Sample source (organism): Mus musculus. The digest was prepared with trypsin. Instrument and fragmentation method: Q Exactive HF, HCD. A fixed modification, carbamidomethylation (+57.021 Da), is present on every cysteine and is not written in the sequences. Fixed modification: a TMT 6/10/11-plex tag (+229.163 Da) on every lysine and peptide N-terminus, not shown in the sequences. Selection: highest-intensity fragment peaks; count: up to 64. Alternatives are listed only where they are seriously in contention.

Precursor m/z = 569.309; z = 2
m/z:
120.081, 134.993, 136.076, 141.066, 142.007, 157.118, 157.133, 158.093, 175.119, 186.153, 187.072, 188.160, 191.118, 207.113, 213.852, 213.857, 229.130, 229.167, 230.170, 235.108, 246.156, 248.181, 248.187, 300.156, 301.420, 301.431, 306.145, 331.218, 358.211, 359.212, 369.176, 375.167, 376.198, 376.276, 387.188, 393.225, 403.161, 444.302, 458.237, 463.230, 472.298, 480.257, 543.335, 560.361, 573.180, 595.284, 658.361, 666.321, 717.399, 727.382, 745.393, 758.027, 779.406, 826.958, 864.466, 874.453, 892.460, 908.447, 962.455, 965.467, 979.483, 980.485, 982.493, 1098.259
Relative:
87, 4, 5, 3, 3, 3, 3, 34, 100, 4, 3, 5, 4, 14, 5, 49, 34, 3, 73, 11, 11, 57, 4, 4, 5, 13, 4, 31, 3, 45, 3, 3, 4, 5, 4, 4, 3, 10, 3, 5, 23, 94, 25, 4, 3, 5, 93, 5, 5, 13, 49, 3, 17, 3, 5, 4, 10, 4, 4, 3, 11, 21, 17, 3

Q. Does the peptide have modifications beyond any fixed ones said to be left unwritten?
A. No, none to report.

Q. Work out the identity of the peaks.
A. y1 (175.119), y4 (480.257), b4 (658.361), imm(F) (120.081), whole tag (230.170), b5 (745.393), b1 (359.212), y1-NH3 (158.093), y2-NH3 (229.130), a1 (331.218), b3 (543.335), b2 (472.298), y7 (779.406), internal-SF-CO (207.113), b5-H2O (727.382), y2 (246.156), internal-SF (235.108), a2 (444.302), b6 (892.460), a5 (717.399), a6 (864.466), y5 (595.284), y4-NH3 (463.230), y6 (666.321), internal-LADS (387.188), y3-NH3 (376.198), internal-SFA (306.145), internal-LAD (300.156), b6-H2O (874.453), y3 (393.225), internal-AD (187.072)

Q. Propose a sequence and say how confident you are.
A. ELADSFAR [secure]

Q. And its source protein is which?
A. Huntingtin-interacting protein 1 (Hip1, Q8VD75), residues 512 to 519.

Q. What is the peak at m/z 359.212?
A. That peak, m/z 359.212, is b1: the first residue (E), charge 1+.

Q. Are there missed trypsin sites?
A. The peptide contains none.